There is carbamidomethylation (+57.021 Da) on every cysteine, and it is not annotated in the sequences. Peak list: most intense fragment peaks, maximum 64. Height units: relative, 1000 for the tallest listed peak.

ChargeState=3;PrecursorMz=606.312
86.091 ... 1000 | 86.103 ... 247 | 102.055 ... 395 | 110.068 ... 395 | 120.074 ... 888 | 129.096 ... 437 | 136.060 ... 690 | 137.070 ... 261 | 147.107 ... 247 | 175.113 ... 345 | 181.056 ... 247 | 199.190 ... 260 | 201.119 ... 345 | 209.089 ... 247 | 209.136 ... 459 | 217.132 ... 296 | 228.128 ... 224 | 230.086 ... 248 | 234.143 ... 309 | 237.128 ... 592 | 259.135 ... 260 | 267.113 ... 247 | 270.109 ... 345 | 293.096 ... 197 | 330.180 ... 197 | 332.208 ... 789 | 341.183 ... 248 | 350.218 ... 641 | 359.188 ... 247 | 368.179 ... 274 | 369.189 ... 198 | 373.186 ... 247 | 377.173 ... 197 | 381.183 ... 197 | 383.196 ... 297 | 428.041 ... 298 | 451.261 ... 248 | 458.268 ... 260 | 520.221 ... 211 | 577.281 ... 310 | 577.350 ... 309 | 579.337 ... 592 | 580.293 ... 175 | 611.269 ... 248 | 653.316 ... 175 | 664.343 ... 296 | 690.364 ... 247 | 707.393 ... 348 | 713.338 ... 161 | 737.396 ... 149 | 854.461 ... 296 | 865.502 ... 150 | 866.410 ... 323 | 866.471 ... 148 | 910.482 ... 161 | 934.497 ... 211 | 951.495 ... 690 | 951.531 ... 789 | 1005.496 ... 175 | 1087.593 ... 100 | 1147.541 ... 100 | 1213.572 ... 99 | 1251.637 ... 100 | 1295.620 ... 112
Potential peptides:
* HVILNCEPFQGFVTR | 0.99
Modified residues: only the fixed ones; Elemental formula: C82H125N23O22S; Calculated monoisotopic mass: 1815.9090 Da; Intensity explained: 27%; Bonds covered: 7 of 14; Order taken from the database: H1-I3, L4-N5, Q10-G11, F12-R15
Ions assigned: 102.06: immonium E, 209.14: a2, 332.21: b3-H2O, 350.22: b3, 369.19: b6^2, 373.19: PFQ internal, 577.35: b5, 690.36: y6-NH3, 707.39: y6, 713.34: b12-NH3^2, 854.46: y7, 866.41: b7, 934.50: y8-NH3, 951.50: y8, 1295.62: b11

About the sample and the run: The biological material was derived from Klebsiella pneumoniae. Sample details: extract: phosphopeptide enrichment. Cleaved with trypsin. The data come from TripleTOF 5600.